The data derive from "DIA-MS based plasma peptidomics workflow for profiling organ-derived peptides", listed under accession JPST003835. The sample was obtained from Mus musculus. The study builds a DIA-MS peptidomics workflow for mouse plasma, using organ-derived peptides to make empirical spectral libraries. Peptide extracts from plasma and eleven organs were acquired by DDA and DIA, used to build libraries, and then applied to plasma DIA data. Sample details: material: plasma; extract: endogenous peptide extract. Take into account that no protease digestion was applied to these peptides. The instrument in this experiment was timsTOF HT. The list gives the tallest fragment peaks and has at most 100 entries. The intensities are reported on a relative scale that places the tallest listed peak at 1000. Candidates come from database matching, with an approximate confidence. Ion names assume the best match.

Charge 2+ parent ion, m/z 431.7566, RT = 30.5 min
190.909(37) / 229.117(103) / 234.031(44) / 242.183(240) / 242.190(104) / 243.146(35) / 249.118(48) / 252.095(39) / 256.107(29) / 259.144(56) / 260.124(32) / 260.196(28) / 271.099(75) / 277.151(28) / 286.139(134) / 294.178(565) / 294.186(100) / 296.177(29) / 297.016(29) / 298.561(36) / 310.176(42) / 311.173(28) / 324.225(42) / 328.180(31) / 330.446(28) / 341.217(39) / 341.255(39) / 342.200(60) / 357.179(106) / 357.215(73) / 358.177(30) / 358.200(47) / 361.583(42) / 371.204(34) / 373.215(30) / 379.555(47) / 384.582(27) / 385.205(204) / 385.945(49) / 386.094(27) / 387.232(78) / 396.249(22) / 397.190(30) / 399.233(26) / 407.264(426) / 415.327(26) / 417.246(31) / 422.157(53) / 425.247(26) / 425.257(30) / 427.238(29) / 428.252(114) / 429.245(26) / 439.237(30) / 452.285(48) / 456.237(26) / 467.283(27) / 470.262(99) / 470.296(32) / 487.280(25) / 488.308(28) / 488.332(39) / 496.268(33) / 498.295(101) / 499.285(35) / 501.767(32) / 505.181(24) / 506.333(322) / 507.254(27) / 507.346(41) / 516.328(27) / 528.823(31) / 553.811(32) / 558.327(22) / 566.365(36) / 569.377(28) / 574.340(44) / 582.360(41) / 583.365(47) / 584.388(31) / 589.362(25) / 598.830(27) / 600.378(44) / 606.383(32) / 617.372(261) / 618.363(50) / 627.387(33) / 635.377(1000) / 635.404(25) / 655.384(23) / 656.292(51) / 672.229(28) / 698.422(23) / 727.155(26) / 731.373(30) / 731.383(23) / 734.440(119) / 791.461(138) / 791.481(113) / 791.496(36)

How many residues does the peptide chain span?
It contains 8 residues.

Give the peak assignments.
294.18	y2+ +KF
407.26	y3+ +L
506.33	y4+ +V
635.38	y5+ +E
734.44	y6+ +V
791.46	y7+ +G
357.18	b4+
456.24	b5+ +V
277.15	y2-NH3+
617.37	y5-H2O+
387.23	y7-H2O++
229.12	int. VE
242.18	int. LK
286.14	int. GVE
341.26	int. VLK
342.20	int. EVL
385.21	int. GVEV
470.30	int. EVLK

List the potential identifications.
AGVEVLKF
Match probability: 98%
Alternatives: -

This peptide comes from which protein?
Glutathione reductase, mitochondrial (Gsr, P47791), residues 263 to 270.

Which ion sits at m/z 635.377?
The annotation at m/z 635.377 is y5+, which stands for the last 5 residues (EVLKF), charge 1+.

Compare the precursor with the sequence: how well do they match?
Error +3.1 ppm vs. calculated m/z 431.7553.

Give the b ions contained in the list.
b4 and b5.